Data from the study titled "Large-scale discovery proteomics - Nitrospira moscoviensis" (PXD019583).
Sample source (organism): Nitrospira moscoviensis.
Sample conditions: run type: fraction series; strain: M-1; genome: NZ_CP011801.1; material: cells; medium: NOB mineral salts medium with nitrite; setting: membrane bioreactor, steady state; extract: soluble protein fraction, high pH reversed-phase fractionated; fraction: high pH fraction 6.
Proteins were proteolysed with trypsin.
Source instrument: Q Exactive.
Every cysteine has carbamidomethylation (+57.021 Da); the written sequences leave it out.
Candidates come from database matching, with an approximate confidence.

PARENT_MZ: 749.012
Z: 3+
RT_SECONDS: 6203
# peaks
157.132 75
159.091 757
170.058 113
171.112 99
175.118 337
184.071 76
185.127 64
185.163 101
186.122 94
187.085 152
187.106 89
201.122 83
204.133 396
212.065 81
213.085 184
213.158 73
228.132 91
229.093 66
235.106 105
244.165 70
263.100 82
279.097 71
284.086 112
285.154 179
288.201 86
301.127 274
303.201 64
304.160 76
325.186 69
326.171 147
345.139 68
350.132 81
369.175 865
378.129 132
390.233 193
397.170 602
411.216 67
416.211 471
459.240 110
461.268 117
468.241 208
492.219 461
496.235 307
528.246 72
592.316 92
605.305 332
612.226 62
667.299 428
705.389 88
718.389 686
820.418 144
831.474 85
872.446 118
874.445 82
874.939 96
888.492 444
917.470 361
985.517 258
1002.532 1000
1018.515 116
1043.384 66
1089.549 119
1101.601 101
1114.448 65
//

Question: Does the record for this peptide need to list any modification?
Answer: No, there is none to report.

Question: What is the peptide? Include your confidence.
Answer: GGWMDFDYAIATPDLMASVGK (0.99)

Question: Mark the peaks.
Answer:
159.091  imm W
186.122  y2-H2O
187.106  y2-NH3
204.133  y2
301.127  b3
303.201  y3
326.171  int(PDL)
350.132  int(DYA)
378.129  int(DFD)
390.233  y4
459.240  y9++
461.268  y5
528.246  int(PDLMA)
592.316  y6
705.389  y7
820.418  y8
917.470  y9
1018.515  y10
1043.384  b9
1089.549  y11

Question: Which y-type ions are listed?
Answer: y2, y3, y4, y5, y6, y7, y8, y9, y10 and y11.

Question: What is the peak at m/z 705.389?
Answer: m/z 705.389 represents y7, namely the last 7 residues (LMASVGK), charge 1+.

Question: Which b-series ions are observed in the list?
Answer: b3 and b9.